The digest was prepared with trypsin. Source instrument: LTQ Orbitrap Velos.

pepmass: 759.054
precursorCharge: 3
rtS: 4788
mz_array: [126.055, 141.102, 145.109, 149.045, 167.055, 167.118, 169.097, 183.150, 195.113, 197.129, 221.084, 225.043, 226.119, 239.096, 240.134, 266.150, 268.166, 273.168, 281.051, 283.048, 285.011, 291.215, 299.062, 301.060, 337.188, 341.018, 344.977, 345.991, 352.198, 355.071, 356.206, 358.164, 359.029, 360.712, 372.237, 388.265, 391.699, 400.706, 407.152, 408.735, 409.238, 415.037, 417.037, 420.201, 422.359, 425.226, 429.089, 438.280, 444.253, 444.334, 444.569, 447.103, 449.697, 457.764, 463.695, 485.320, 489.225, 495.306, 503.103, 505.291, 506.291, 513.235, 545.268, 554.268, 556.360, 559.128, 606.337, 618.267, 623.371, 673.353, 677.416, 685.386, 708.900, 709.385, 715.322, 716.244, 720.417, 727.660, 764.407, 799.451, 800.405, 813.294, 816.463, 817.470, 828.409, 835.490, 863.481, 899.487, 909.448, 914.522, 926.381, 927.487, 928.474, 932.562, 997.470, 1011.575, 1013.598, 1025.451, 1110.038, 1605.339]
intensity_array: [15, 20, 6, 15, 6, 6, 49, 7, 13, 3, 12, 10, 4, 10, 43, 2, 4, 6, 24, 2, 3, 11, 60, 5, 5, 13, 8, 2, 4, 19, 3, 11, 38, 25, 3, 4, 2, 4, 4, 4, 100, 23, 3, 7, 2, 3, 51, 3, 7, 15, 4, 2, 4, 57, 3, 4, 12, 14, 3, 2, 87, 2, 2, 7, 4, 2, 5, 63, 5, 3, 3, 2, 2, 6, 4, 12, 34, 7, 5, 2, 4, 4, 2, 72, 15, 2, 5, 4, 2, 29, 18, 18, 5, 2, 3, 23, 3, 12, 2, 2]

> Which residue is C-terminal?
Lysine [K].

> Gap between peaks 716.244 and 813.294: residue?
Here the gap is 97.050, a match for proline (P) with its residue mass of 97.053.

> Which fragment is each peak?
ion	m/z
y6 2+	409.238
y8 2+	506.291
y6	817.470
b4-H3PO4	618.267
y7 2+	457.764
internal PA	169.097
internal PAA	240.134
y5	720.417
y7	914.522
y5 2+	360.712
y8	1011.575
internal PA-CO	141.102
b6	926.381
b6-H3PO4	828.409
y3	495.306
internal PP	195.113
b7	1025.451
b3-H3PO4	489.225
b4	716.244
y1	291.215
b2	420.201
b1	273.168
internal PP-CO	167.118
tag ion	145.109
y16 2+	928.474
y4-NH3	606.337
internal PAAP	337.188
b5	813.294
internal VPA	268.166
internal PQ	226.119
y5-NH3 2+	352.198
b5-H3PO4	715.322
y2	438.280
internal VP	197.129
b2-CH4SO	356.206
internal APP	266.150

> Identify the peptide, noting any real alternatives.
[iTRAQ4plex]-QM[Oxidation]S[Phospho]EPIVPAAPPPPQGFK[iTRAQ4plex]
Assignment confidence: 99%

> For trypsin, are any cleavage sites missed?
Missed cleavages: none.

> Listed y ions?
y1, y2, y3, y5, y6, y7, y8 and y16.

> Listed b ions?
b1, b2, b4, b5, b6 and b7.